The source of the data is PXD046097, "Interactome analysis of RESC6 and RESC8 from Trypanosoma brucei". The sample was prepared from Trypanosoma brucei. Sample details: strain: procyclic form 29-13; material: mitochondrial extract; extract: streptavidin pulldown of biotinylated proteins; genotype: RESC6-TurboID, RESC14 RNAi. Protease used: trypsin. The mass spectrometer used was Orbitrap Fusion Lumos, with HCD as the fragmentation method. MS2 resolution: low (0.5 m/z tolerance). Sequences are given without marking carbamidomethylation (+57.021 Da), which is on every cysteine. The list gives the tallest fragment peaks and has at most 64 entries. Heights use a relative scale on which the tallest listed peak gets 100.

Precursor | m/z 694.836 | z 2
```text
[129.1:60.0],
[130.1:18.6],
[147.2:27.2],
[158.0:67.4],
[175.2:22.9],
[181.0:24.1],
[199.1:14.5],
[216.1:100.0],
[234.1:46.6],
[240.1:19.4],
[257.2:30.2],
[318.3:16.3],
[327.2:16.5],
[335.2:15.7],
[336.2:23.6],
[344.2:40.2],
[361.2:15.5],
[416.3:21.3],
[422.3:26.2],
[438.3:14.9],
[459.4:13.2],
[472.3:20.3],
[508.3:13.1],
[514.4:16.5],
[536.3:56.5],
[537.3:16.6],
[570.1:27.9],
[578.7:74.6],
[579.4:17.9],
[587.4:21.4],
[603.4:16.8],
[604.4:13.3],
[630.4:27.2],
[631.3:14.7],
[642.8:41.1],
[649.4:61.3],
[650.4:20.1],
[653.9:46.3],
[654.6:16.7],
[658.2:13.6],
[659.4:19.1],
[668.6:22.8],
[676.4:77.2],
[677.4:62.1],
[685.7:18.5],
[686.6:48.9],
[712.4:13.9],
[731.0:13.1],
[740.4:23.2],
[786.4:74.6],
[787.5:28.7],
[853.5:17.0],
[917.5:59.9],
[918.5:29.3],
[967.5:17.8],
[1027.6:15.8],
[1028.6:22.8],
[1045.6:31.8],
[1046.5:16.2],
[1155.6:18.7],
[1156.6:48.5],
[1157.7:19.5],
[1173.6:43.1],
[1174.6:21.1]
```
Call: SQQQMHLNSTSK 99%
Mods: none; Monoisotopic mass: 1387.6514 Da; Matched intensity: 57%; Cleavages seen: 10 of 11; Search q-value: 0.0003; Source protein: EngB-type G domain-containing protein (Tb07.22O10.800, Q57XL1); Residues: 860-871
Fragment assignments:
y1-H2O	129.1
y1	147.2
b2-NH3	199.1
b2	216.1
y2	234.1
y3-NH3	318.3
b3-NH3	327.2
y3	335.2
b3	344.2
y4	422.3
y8(2+)	459.4
b4	472.3
y5	536.3
y5 isotope	537.3
y10(2+)	587.4
b5	603.4
y6	649.4
y6 isotope	650.4
prec-H2O(2+)	685.7
a6	712.4
b6	740.4
y7	786.4
y7 isotope	787.5
b7	853.5
y8	917.5
y8 isotope	918.5
b8	967.5
y9-H2O	1027.6
y9-NH3	1028.6
y9	1045.6
y9 isotope	1046.5
b10 or y10-H2O	1155.6
y10-NH3	1156.6
y10-NH3 isotope	1157.7
y10	1173.6
y10 isotope	1174.6